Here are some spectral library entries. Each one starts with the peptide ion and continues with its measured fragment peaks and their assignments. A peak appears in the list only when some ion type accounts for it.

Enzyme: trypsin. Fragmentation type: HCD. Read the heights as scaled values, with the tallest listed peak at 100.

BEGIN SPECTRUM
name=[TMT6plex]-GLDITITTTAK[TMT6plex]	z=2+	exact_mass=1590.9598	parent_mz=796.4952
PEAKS
#1 515.308 (int. 100.0) b3
#2 230.172 (int. 66.0) intact tag
#3 729.442 (int. 28.6) b5
#4 376.279 (int. 26.7) y1
#5 287.194 (int. 21.4) b1
#6 628.393 (int. 20.5) b4
#7 750.463 (int. 19.2) y5
#8 447.318 (int. 15.1) y2
#9 400.280 (int. 14.0) b2
#10 372.285 (int. 13.4) a2
#11 649.414 (int. 13.2) y4
#12 548.366 (int. 13.1) y3
#13 842.527 (int. 12.3) b6
#14 964.598 (int. 10.5) y7
#15 711.432 (int. 8.6) b5-H2O
#16 1077.684 (int. 8.2) y8
#17 863.548 (int. 7.3) y6
#18 943.574 (int. 6.4) b7
#19 259.199 (int. 5.7) a1
#20 701.447 (int. 5.0) a5
#21 814.534 (int. 4.3) a6
#22 824.517 (int. 4.2) b6-H2O
#23 600.399 (int. 4.0) a4
#24 787.489 (int. 3.9) precursor-H2O 2+
#25 1192.716 (int. 3.9) y9
#26 925.567 (int. 3.7) b7-H2O
#27 1026.619 (int. 3.5) b8-H2O
#28 215.141 (int. 3.4) int IT
END SPECTRUM
Certainty: confident, 99%

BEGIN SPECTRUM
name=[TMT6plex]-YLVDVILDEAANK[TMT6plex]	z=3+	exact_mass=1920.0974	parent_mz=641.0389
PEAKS
#1 819.478 (int. 100.0) b5
#2 720.411 (int. 90.8) b4
#3 561.355 (int. 58.6) y3
#4 490.318 (int. 57.8) y2
#5 932.565 (int. 57.1) b6
#6 632.391 (int. 31.4) y4
#7 230.169 (int. 26.5) intact tag
#8 376.275 (int. 24.9) y1
#9 876.460 (int. 22.9) y6
#10 245.076 (int. 17.3) int DE
#11 506.316 (int. 11.7) b2
#12 229.118 (int. 11.3) int LD
#13 605.383 (int. 10.6) b3
#14 761.435 (int. 10.6) y5
#15 1045.648 (int. 9.6) b7
#16 342.202 (int. 9.3) int ILD
#17 358.160 (int. 8.7) int LDE
#18 1160.674 (int. 8.1) b8
#19 989.548 (int. 7.4) y7
#20 316.113 (int. 6.4) int DEA
#21 393.234 (int. 6.2) b1
#22 544.327 (int. 5.9) y3-NH3
#23 473.290 (int. 5.7) y2-NH3
#24 791.483 (int. 5.7) a5
#25 102.055 (int. 4.9) imm E
#26 743.421 (int. 3.7) y5-H2O
#27 615.366 (int. 3.4) y4-NH3
#28 217.081 (int. 3.3) int DE-CO
END SPECTRUM
Certainty: fairly confident, 90%

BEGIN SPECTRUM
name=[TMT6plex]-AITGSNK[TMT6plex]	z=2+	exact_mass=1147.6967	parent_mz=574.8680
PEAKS
#1 230.174 (int. 100.0) intact tag
#2 301.212 (int. 41.9) b1
#3 273.216 (int. 21.1) a1
#4 735.432 (int. 19.7) y5
#5 414.299 (int. 19.5) b2
#6 634.385 (int. 12.3) y4
#7 376.285 (int. 12.0) y1
#8 848.519 (int. 10.1) y6
#9 515.349 (int. 7.9) b3
#10 386.303 (int. 7.7) a2
#11 490.325 (int. 4.9) y2
#12 577.362 (int. 4.1) y3
#13 773.453 (int. 3.1) b6
#14 572.373 (int. 3.0) b4
END SPECTRUM
Certainty: fairly confident, 90%

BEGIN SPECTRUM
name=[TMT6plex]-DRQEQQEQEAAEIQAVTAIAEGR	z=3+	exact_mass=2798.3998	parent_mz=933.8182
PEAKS
#1 836.400 (int. 100.0) b12 2+
#2 700.840 (int. 67.0) b9 2+
#3 736.360 (int. 52.9) b10 2+
#4 1015.563 (int. 50.4) y10
#5 887.503 (int. 50.1) y9
#6 771.878 (int. 48.5) b11 2+
#7 717.393 (int. 40.2) y7
#8 928.144 (int. 36.4) precursor-NH3 3+
#9 956.974 (int. 36.0) b14 2+
#10 816.466 (int. 32.3) y8
#11 892.943 (int. 30.5) b13 2+
#12 992.491 (int. 26.0) b15 2+
#13 572.289 (int. 25.0) b7 2+
#14 636.318 (int. 24.6) b8 2+
#15 1128.654 (int. 23.3) y11
#16 232.142 (int. 19.8) y2
#17 616.347 (int. 17.6) y6
#18 1257.693 (int. 17.5) y12
#19 432.224 (int. 16.2) y4
#20 1328.727 (int. 14.6) y13
#21 927.811 (int. 14.0) precursor-H2O 3+
#22 1042.030 (int. 13.8) b16 2+
#23 345.200 (int. 12.3) b1
#24 175.120 (int. 11.7) y1
#25 998.537 (int. 9.1) y10-NH3
#26 545.308 (int. 8.9) y5
#27 507.764 (int. 8.3) b6 2+
#28 230.172 (int. 8.0) intact tag
#29 379.706 (int. 7.6) b4 2+
#30 827.889 (int. 7.5) b12-NH3 2+
#31 1399.772 (int. 7.0) y14
END SPECTRUM
Certainty: confident, 99%

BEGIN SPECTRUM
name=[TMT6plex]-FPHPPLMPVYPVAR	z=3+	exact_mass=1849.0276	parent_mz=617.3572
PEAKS
#1 611.356 (int. 100.0) b3
#2 801.469 (int. 81.6) y7
#3 620.355 (int. 62.6) y11 2+
#4 377.242 (int. 55.4) b1
#5 306.181 (int. 32.6) b3 2+
#6 1142.652 (int. 29.7) y10
#7 583.361 (int. 28.1) a3
#8 459.778 (int. 27.3) b6 2+
#9 230.172 (int. 23.6) intact tag
#10 932.511 (int. 21.0) y8
#11 110.072 (int. 20.2) imm H
#12 211.146 (int. 16.8) int PL
#13 308.199 (int. 16.6) int PPL
#14 474.296 (int. 16.6) b2
#15 439.242 (int. 13.8) int PPLM
#16 525.298 (int. 13.5) b7 2+
#17 183.151 (int. 12.8) int PL-CO
#18 169.135 (int. 12.7) int PV-CO
#19 605.346 (int. 12.7) y5
#20 354.708 (int. 12.4) b4 2+
#21 442.281 (int. 12.0) y4
#22 175.121 (int. 11.4) y1
#23 349.247 (int. 11.3) a1
#24 1045.600 (int. 11.2) y9
#25 197.130 (int. 10.4) int PV
#26 425.256 (int. 9.0) y4-NH3
#27 704.415 (int. 6.4) y6
#28 401.239 (int. 6.1) y7 2+
#29 136.077 (int. 6.0) imm Y
#30 342.187 (int. 5.2) int PLM
#31 360.194 (int. 4.8) int PVY
END SPECTRUM
Certainty: confident, 99%